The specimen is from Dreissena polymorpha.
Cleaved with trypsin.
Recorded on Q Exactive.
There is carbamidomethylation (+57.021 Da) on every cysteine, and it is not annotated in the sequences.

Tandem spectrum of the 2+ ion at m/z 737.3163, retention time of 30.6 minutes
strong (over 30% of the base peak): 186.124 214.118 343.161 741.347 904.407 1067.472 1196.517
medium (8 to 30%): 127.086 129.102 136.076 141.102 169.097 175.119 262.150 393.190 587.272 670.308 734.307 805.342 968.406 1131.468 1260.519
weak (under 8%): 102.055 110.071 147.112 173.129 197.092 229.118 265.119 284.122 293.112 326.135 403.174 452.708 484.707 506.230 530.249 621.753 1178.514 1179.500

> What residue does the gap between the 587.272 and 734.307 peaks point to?
The two peaks differ by 147.035; this matches methionine (M) with oxidation, residue mass 147.035.

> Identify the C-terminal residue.
R (arginine).

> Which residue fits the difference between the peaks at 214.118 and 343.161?
With a residue mass of 129.043, glutamate (E) matches the gap of 129.043.

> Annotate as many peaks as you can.
- y1, 175.119
- y2, 262.150
- y3, 393.190
- y4, 530.249
- y5, 587.272
- y6, 734.307
- y7, 805.342
- y7++, 403.174
- y8, 968.406
- y8++, 484.707
- y9, 1131.468
- y10, 1260.519
- b2, 214.118
- b3, 343.161
- y6-CH4SO, 670.308
- y7-CH4SO, 741.347
- y8-CH4SO, 904.407
- y8-CH4SO++, 452.708
- y9-CH4SO, 1067.472
- y10-CH4SO, 1196.517
- y10-H2O++, 621.753
- b2-NH3, 197.092
- b3-NH3, 326.135
- a2, 186.124
- internal-VE, 229.118
- internal-EY-CO, 265.119
- internal-EY, 293.112
- imm. E, 102.055
- imm. H, 110.071
- imm. Y, 136.076

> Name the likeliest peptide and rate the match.
NVEYYAM[+15.9949]GHMSR
Reliability: 99%

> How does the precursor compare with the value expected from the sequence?
Using the theoretical m/z of 737.3161, one obtains an error of +0.3 ppm.

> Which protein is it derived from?
Glucosylceramidase (DPMN_085473, A0A9D4BJG7), residues 395 to 406; the same sequence is also encoded elsewhere (other genes: 1).

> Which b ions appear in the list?
b2 and b3.